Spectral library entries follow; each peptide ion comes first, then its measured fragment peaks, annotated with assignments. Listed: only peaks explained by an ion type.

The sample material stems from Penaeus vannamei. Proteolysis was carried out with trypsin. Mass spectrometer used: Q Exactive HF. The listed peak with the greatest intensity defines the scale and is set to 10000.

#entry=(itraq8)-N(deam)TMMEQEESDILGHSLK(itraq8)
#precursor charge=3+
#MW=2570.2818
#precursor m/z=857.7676
mass, Relative intensity, assignment
101.07, 3114, Imm-Q
102.06, 1361, Imm-E
110.07, 10000, Imm-H
305.21, 3594, intact tag
394.75, 2582, y4(2+)
420.23, 9881, b1
451.31, 6252, y1
521.29, 1354, b2
564.40, 3550, y2
651.43, 5703, y3
652.32, 2725, b3
783.36, 2713, b4
788.49, 2360, y4
845.51, 4282, y5
912.40, 2203, b5
958.59, 2152, y6
1040.46, 1368, b6
1500.60, 2068, b10
Reliability: confident, 99%

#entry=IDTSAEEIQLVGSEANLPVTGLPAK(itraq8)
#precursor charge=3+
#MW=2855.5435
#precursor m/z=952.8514
mass, Relative intensity, assignment
229.12, 620, b2
298.18, 834, internal PVT
310.21, 1383, y3(2+)
355.20, 948, internal PVTG
451.32, 3938, y1
468.28, 927, internal PVTGL
522.35, 723, y2
543.84, 498, y8(2+)
619.41, 10000, y3
728.31, 556, b7-H2O
732.50, 540, y4
746.32, 1161, b7
789.51, 1455, y5
859.40, 738, b8
890.56, 1345, y6
987.47, 734, b9
1086.69, 3406, y8
1100.55, 688, b10
Reliability: confident, 99%

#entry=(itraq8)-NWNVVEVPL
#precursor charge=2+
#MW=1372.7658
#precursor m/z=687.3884
mass, Relative intensity, assignment
102.06, 580, Imm-E
159.09, 491, Imm-W
169.13, 218, internal VP-CO
197.13, 224, internal VP
201.12, 300, internal VE-CO
229.12, 539, internal VE
229.15, 10000, y2
305.21, 662, intact tag
419.25, 1549, b1
577.33, 411, a2
605.33, 628, b2
719.37, 2522, b3
790.44, 606, a4
818.44, 2654, b4
917.51, 1265, b5
1018.55, 296, a6
1029.54, 255, b6-NH3
1046.55, 2751, b6
1145.62, 457, b7
Reliability: confident, 99%